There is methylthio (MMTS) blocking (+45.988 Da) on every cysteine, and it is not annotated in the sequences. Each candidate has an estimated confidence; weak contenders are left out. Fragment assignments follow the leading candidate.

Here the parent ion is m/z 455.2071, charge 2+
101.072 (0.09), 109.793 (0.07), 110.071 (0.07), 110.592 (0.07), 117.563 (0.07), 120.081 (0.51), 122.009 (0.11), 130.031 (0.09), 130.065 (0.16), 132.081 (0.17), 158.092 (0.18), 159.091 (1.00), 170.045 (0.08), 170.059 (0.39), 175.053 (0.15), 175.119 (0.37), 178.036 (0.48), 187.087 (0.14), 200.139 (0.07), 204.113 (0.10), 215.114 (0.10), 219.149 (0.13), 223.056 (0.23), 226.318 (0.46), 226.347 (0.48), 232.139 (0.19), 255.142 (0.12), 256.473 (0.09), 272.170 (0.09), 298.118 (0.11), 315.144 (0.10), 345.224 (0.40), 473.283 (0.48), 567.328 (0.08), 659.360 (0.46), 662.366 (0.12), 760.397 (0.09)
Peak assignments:
175.119 → y1 +R
232.139 → y2 +G
345.224 → y3 +L
473.283 → y4 +Q
659.360 → y5 +W
760.397 → y6 +T
158.092 → y1-NH3
215.114 → y2-NH3
122.009 → a1
223.056 → a2
315.144 → internal WQ
101.072 → imm Q
159.091 → imm W
Assignment: CTWQLGR
Certainty: confident, 99%
Close rivals: -
Modifications: only the fixed ones | Formula: C38H60N12O10S2 | Monoisotopic mass: 908.3997 Da | Mass error: -0.0 ppm | Explained intensity: 47% | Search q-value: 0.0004 | Source protein: Cystathionine beta-synthase (CBS, P35520)

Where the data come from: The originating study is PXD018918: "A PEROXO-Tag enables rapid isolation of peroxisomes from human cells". Species sampled: Homo sapiens. Enzyme: trypsin. Data were collected on Q Exactive HF-X.